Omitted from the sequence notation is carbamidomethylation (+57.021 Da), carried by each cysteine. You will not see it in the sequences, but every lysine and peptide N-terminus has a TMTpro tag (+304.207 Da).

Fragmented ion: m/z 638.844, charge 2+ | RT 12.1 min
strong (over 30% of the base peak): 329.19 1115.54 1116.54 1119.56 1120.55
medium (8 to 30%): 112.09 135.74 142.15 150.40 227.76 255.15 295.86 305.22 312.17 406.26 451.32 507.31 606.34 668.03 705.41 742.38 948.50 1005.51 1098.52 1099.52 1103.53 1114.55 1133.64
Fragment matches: 329.19 (y3) | 742.38 (y8) | 406.26 (b1) | 606.34 (b3) | 705.41 (b4) | 948.50 (b7) | 1005.51 (b8) | 255.15 (y2-NH3) | 312.17 (y3-NH3) | 507.31 (a2) | 112.09 (imm(R-NH3)) | 305.22 (cleaved tag)
Candidate: TEAVGGEGPR
ID confidence: 99%
Mods: only the fixed ones; Chemical formula: C47[13C]7H90N14[15N]2O19; Calculated monoisotopic mass: 1275.6744 Da; Explained intensity: 35%; Backbone bonds with an ion: 6 of 9; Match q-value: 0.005; Organism: Homo sapiens; Precursor neutral mass: 1275.673 Da; Order not fixed by the main ion series: G5-E7, P9-R10

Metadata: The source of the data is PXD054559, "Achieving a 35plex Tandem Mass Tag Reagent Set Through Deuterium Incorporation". Sample: Homo sapiens. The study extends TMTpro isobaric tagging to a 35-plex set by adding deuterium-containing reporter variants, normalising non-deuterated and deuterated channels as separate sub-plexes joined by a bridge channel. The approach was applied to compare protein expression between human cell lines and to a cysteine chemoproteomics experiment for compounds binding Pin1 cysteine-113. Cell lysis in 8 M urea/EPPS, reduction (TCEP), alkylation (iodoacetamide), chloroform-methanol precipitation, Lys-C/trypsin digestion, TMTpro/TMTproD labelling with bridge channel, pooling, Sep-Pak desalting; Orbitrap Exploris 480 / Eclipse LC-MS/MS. Experimental condition: material: cells. The peptides result from digestion with trypsin. The fragments were produced by HCD.